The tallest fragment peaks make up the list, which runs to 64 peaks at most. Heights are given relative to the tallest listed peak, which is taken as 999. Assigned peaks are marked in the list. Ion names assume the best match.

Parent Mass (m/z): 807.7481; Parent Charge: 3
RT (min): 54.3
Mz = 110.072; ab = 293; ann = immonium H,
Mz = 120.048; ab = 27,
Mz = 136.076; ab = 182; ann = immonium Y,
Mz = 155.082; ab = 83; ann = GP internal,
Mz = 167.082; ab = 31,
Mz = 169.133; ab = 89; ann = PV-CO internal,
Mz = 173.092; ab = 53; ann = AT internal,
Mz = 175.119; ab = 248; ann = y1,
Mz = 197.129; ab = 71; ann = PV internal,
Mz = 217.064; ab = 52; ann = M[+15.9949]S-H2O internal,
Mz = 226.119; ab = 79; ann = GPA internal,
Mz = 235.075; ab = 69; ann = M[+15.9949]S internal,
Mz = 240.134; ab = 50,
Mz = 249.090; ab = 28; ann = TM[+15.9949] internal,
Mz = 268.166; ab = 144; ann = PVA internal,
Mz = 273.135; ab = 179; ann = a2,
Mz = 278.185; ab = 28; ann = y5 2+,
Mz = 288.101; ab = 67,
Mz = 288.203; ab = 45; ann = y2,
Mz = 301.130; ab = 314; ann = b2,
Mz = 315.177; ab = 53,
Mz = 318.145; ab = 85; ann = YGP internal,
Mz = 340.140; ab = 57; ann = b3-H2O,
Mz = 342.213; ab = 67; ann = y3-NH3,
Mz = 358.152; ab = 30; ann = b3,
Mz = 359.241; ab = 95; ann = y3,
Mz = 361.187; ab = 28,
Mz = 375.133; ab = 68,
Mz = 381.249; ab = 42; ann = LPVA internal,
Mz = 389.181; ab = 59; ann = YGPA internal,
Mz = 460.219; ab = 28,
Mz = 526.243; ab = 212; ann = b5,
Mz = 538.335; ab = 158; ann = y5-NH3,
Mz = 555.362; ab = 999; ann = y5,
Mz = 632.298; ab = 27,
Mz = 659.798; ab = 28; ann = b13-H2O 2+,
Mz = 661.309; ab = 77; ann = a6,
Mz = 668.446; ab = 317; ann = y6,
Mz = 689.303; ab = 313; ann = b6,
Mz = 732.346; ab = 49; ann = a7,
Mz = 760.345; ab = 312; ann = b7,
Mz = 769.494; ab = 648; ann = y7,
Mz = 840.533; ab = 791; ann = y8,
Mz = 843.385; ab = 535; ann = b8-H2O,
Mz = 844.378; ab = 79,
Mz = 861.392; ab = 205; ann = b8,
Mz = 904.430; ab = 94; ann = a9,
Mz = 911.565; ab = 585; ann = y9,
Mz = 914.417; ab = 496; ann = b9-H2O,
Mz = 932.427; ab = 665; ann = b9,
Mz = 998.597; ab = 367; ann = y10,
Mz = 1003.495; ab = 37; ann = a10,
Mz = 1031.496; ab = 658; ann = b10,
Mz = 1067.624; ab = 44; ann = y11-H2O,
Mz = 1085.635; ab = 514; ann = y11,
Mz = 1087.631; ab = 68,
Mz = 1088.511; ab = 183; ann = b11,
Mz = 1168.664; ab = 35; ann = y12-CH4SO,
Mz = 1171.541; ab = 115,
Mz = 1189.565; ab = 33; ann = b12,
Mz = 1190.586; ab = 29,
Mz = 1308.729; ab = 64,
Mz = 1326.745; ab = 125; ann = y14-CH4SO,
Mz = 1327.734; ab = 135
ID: HYGPAYATAVGTM[+15.9949]SSAATLPVALR
Estimated confidence: very strong, 99%
Precursor error: +2.7 ppm
Share of listed intensity explained: 93%
Cleavages seen: 20 of 23
Measured neutral mass: 2420.222 Da
Order not shown by the fragments: H1-Y2, P4-A5, P20-V21

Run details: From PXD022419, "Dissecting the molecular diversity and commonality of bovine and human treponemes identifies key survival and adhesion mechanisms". Sample conditions: material: cell pellet. The proteins had been digested by trypsin. Measurements were performed with Q Exactive as the instrument.